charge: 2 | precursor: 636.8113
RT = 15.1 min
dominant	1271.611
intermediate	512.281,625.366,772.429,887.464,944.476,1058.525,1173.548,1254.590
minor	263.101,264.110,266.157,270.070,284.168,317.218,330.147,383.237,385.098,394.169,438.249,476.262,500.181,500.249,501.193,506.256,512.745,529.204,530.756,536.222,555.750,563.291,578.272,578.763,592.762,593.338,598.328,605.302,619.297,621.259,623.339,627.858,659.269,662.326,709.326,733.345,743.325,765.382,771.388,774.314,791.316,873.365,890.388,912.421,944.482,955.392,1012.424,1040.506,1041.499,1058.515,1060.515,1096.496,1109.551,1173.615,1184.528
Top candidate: VDNGDFLEVHK (0.99)
PTMs: none | Calculated monoisotopic mass: 1271.6146 Da | Precursor mass error: -5.2 ppm | Explained intensity: 34% | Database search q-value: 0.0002 | Source protein: Carboxyl transferase (Amuc_0201, B2UM96) | Protein positions: 295-305 | Neutral mass: 1271.608 Da | Residues the ladder does not order: H10-K11
Assigned peaks:
- y2, 284.168
- y3, 383.237
- b5, 501.193
- y4, 512.281
- y10-H2O^2+, 578.272
- y10-NH3^2+, 578.763
- y5, 625.366
- y6, 772.429
- b8-NH3, 873.365
- y7, 887.464
- b8, 890.388
- y8, 944.482
- y9-H2O, 1040.506
- y9-NH3, 1041.499
- y9, 1058.525
- y10, 1173.548

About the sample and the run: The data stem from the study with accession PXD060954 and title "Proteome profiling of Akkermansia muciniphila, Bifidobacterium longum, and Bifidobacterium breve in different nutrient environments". Organism(s): Akkermansia muciniphila ATCC BAA-835. Recorded for this sample: strain: ATCC BAA-835; treatment: monoculture; medium: BHI base medium; material: cell pellet; time: 24 h. Proteins were proteolysed with trypsin. Note that the instrument was timsTOF Pro.